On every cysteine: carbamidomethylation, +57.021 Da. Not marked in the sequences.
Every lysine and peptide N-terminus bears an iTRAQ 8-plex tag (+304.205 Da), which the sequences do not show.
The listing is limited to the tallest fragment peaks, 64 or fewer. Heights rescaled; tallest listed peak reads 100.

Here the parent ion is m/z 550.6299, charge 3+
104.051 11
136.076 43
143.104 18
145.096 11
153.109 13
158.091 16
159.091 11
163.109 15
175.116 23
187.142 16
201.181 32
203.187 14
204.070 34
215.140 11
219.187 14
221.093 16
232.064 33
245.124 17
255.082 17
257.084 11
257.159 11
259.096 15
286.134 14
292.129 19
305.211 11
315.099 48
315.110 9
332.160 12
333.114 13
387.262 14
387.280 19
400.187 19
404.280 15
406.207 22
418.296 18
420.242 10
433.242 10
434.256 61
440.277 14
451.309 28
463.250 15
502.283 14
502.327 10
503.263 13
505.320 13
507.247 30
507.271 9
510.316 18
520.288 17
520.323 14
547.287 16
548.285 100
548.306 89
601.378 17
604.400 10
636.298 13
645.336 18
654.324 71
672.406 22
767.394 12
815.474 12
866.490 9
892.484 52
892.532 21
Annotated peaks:
  136.076 imm. Y
  158.091 y_1-NH3
  175.116 y_1
  257.159 y_2-NH3
  292.129 internal-GYA
  305.211 cleaved tag
  434.256 b_1
  548.306 b_2
  601.378 y_5
  672.406 y_6
  892.484 y_8
Match: ENPLGYAVDLVR
Est. probability: 99%
PTMs: only the fixed ones
Elemental formula: C67[13C]7H120N19[15N]O22
Theoretical neutral mass: 1648.9091 Da
Bond coverage: 6 of 11
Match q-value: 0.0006
From protein: Benzyl alcohol O-benzoyltransferase (Ahy_B08g089998, A0A444XZD6)
Position in protein: 326-337
Measured neutral mass: 1648.868 Da
Order not shown by the fragments: P3-L4, G5-Y6, V8-V11

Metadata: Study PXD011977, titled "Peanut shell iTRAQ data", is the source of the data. Sample from Arachis hypogaea. The sample: run type: fraction series; material: shell; extract: high-pH reversed-phase peptide fraction; itraq channels: mixed treatment conditions. Peptides were produced with trypsin as the protease. Acquisition was done on TripleTOF 5600.